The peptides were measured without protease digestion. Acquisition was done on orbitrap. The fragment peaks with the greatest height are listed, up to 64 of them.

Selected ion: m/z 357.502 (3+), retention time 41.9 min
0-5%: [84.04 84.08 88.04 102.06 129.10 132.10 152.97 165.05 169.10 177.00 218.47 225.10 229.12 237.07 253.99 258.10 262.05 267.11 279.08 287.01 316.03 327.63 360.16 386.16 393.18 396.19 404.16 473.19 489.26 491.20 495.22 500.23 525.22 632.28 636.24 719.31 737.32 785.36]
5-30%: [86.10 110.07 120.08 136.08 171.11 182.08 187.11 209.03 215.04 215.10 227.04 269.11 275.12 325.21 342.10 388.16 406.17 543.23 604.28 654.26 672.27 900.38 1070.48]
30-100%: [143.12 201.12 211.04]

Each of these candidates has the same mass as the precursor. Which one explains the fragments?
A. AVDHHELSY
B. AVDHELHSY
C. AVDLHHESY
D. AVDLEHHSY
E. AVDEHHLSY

AVDLEHHSY, option D. Matches among the b and y ions: 7 for A, 8 for B, 8 for C, 10 for D and 7 for E.

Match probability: 0.99
Fragment annotation: 182.08 y1; 269.11 y2; 406.17 y3; 543.23 y4; 672.27 y5; 785.36 y6; 393.18 y6^2+; 900.38 y7; 500.23 y8^2+; 171.11 b2; 388.16 y3-H2O; 525.22 y4-H2O; 654.26 y5-H2O; 327.63 y5-H2O^2+; 143.12 a2; 1070.48 precursor; 491.20 int EHHS; 495.22 int DLEH; 84.04 immonium E-H2O; 86.10 immonium L/I; 88.04 immonium D; 102.06 immonium E; 110.07 immonium H; 136.08 immonium Y